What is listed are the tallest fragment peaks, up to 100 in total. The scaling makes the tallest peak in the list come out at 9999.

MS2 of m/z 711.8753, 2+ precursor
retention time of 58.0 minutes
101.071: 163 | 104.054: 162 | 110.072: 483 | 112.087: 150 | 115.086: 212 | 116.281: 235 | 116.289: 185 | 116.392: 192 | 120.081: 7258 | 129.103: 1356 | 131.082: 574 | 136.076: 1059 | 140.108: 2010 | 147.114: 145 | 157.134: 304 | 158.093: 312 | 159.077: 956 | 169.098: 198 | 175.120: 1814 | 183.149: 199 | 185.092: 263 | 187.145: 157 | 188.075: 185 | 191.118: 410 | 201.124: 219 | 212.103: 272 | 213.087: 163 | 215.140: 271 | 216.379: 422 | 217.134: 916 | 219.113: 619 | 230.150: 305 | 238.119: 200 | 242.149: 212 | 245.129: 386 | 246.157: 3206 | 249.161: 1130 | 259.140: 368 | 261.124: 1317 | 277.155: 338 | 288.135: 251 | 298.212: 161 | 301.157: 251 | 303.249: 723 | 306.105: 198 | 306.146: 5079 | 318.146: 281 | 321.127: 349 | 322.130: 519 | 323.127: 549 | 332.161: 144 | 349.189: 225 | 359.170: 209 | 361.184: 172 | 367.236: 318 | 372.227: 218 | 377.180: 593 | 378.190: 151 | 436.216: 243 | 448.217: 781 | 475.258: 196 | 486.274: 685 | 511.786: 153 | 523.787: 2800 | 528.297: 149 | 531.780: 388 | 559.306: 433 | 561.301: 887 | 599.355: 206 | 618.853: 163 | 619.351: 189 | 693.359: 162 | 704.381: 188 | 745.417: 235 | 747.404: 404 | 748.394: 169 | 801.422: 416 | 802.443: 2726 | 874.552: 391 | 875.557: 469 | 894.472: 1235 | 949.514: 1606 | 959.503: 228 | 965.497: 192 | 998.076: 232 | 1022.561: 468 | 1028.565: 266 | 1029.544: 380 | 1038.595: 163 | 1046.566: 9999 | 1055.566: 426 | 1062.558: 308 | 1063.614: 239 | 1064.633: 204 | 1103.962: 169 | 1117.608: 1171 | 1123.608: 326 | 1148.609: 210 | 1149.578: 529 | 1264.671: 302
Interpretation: SAFAPFGK(prop)ISDAR
How sure: 0.90
Chemical formula: C65H99N17O19 | Calculated monoisotopic mass: 1421.7303 Da | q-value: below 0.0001 | Taxon: Homo sapiens | Order not fixed by the main ion series: S1-A2
Fragment ions:
y1 +R	175.120
y2 +A	246.157
y3 +D	361.184
y4 +S	448.217
y5 +I	561.301
y6 +K(prop)	745.417
y7 +G	802.443
y8 +F	949.514
y8(2+)	475.258
y9 +P	1046.566
y9(2+)	523.787
y10 +A	1117.608
y10(2+)	559.306
y11 +F	1264.671
b2 +SA	159.077
b3 +F	306.146
b4 +A	377.180
b10	1062.558
b10(2+)	531.780
y1-NH3	158.093
y9-H2O	1028.565
y9-NH3	1029.544
b3-H2O	288.135
b4-H2O	359.170
a2	131.082
a4	349.189
int. AP	169.098
int. AF-CO	191.118
int. IS	201.124
int. PF-CO	217.134
int. AF	219.113
int. GK(prop)	242.149
int. PF	245.129
int. K(prop)I	298.212
int. PFGK(prop)	486.274
int. PFGK(prop)I	599.355
immonium R-NH3	112.087
immonium F	120.081

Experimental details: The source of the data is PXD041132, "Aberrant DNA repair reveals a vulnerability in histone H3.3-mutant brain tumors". The sample was sourced from Homo sapiens. Sample conditions: strain: U2OS; material: cells (histone gel bands from total extract). Cleavage enzyme: trypsin. For these measurements the instrument was Q Exactive HF and fragmentation was done by HCD.